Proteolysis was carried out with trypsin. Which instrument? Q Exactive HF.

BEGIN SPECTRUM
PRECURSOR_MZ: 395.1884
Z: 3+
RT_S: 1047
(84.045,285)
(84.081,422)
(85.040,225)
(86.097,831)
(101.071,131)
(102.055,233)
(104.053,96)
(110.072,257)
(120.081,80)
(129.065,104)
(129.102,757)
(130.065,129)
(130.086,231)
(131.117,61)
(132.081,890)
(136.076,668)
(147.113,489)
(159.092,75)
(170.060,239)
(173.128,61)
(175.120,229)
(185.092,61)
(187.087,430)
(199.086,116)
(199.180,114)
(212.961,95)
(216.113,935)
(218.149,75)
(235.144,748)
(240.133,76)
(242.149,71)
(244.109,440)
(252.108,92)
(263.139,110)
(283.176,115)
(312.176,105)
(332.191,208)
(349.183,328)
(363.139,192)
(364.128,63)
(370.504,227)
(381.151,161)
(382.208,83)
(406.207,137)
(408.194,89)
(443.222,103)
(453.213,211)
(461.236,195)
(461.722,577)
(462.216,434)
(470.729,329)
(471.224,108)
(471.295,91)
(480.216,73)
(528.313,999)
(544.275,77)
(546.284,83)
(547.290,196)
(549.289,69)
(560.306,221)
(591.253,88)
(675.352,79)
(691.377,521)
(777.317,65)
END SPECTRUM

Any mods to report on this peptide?
No modification to report.

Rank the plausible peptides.
1) GWENHVEGQK - firm, 99%

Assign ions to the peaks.
147.113 (y1) | 332.191 (y3) | 461.236 (y4) | 560.306 (y5) | 349.183 (y6^2+) | 406.207 (y7^2+) | 470.729 (y8^2+) | 244.109 (b2) | 129.102 (y1-H2O) | 130.086 (y1-NH3) | 443.222 (y4-H2O) | 461.722 (y8-H2O^2+) | 462.216 (y8-NH3^2+) | 216.113 (a2) | 363.139 (internal-ENH-H2O) | 381.151 (internal-ENH) | 84.045 (E-H2O immonium) | 84.081 (K-NH3 immonium) | 101.071 (Q immonium) | 102.055 (E immonium) | 110.072 (H immonium) | 159.092 (W immonium)